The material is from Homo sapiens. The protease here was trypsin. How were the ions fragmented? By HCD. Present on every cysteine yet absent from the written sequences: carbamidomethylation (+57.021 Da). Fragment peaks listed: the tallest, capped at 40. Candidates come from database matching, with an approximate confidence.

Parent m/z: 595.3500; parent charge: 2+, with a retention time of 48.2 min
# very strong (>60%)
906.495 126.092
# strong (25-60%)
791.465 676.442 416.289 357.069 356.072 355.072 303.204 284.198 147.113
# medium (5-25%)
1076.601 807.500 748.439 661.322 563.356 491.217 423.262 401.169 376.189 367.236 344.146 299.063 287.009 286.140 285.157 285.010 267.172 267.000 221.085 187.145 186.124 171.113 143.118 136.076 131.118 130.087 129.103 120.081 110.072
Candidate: (ac)-LKDDLFLGVK
Probability: 50%
Not ruled out: LK(ac)DDLFLGVK [40%]
Source protein: Histone-lysine N-methyltransferase SMYD1 (SMYD1, Q8NB12) | Position in protein: 283-292 | Protein's organism: Homo sapiens | Observed mass: 1188.685 Da
Annotated peaks for the first candidate:
147.113 y1
303.204 y3
416.289 y4
563.356 y5
676.442 y6
791.465 y7
906.495 y8
284.198 b2
129.103 y1-H2O
130.087 y1-NH3
267.172 b2-NH3
143.118 int LG-CO
171.113 int LG
344.146 int DDL
376.189 int DLF
491.217 int DDLF
120.081 imm F